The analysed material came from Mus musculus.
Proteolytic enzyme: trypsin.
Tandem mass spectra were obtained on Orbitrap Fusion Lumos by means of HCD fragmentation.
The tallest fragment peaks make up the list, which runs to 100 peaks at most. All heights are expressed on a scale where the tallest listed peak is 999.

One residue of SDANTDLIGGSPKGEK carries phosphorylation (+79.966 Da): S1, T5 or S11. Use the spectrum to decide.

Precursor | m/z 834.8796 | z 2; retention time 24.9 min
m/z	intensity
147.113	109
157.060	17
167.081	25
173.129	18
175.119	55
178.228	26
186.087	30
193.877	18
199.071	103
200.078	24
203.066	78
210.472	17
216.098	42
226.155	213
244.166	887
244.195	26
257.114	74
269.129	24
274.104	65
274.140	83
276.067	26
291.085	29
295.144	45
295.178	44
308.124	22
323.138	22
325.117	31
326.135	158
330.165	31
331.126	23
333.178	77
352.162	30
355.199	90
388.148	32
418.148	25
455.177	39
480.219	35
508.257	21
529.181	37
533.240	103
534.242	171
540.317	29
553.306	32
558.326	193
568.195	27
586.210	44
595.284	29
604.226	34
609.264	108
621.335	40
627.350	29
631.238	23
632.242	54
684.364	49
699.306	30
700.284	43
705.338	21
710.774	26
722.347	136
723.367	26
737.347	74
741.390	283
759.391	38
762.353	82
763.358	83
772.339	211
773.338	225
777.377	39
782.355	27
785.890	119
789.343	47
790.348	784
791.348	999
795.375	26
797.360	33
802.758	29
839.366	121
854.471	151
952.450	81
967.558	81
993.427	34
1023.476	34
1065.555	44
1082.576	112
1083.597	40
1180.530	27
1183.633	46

The location is S11: SDANTDLIGGS[+79.9663]PKGEK. Take b6 at 604.226, y8 at 839.366 and y9 at 952.450: this evidence fits S11 and not T5. ion(s): b2 at 203.066, y8 at 839.366 and y9 at 952.450 | fits: S11 | does not fit: S1.

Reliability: almost certain, 99%
Annotated peaks: 147.113 (y1), 203.066 (b2), 274.104 (b3), 330.165 (internal TDL), 331.126 (internal NTD), 333.178 (y3), 388.148 (b4), 540.317 (y5-H2O), 558.326 (y5), 586.210 (b6-H2O), 604.226 (b6), 627.350 (y6-H3PO4), 684.364 (y7-H3PO4), 699.306 (b7-H2O), 700.284 (b7-NH3), 741.390 (y8-H3PO4), 782.355 (y7), 785.890 (parent-H3PO4^2), 839.366 (y8), 854.471 (y9-H3PO4), 952.450 (y9), 967.558 (y10-H3PO4), 1082.576 (y11-H3PO4), 1183.633 (y12-H3PO4)